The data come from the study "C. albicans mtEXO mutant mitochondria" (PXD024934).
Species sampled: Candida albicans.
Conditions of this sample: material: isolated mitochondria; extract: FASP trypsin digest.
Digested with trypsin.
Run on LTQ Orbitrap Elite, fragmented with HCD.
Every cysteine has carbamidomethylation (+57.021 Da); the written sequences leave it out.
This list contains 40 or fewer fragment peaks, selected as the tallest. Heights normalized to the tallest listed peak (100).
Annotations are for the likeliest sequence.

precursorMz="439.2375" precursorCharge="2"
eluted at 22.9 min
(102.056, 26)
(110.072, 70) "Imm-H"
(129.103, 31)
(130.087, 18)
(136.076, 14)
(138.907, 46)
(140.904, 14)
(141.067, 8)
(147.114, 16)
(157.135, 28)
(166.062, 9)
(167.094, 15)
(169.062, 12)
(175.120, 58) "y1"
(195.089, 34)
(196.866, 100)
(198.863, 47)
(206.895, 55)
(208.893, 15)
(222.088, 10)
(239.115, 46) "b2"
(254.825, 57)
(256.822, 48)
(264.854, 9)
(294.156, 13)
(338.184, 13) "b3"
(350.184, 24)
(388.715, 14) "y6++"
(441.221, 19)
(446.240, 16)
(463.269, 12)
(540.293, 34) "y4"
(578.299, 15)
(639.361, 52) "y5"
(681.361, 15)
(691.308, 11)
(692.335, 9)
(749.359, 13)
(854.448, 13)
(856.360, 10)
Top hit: THVIHDR
Estimated probability: 95%
Mods: none
Calculated mass: 876.4566 Da
Error: +4.4 ppm
Explained intensity: 27%
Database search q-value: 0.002
Protein match: Aldehyde dehydrogenase (CAALFM_C100410CA, A0A1D8PC76)
Precursor neutral mass: 876.460 Da
Termini: one end was not made by the enzyme